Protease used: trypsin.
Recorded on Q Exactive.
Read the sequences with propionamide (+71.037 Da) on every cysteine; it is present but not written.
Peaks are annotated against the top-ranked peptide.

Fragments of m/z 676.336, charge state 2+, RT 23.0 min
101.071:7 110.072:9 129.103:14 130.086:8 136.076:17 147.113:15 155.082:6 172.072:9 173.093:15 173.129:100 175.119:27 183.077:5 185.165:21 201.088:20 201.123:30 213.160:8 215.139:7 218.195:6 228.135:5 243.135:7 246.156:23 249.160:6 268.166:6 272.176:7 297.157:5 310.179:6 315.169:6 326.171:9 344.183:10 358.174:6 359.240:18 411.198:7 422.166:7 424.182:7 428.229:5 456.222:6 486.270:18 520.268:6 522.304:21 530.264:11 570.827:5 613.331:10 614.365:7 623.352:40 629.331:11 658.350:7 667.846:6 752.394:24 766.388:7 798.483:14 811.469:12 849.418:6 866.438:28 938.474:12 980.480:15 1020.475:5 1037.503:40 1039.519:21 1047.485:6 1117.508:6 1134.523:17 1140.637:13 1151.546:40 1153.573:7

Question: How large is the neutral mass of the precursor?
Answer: 1350.657 Da, calculated as (m/z − 1.00728) × 2.

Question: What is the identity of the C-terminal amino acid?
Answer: Arginine, written R.

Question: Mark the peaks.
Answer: 175.119 y1 | 246.156 y2 | 359.240 y3 | 522.304 y4 | 623.352 y5 | 752.394 y6 | 866.438 y7 | 980.480 y8 | 1037.503 y9 | 1151.546 y10 | 201.123 b2 | 315.169 b3 | 849.418 y7-17 | 1020.475 y9-17 | 1134.523 y10-17 | 297.157 b3-18 | 173.129 a2 | 172.072 internal NG | 228.135 internal LN | 136.076 imm Y

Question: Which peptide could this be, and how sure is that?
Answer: SLNGNNETYLAR (confidence 0.99)

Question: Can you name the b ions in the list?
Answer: b2 and b3.

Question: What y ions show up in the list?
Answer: y1, y2, y3, y4, y5, y6, y7, y8, y9 and y10.

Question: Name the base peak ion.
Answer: m/z 173.129 is a2: the first 2 residues (SL), charge 1+, minus CO.

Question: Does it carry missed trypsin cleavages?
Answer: It has none.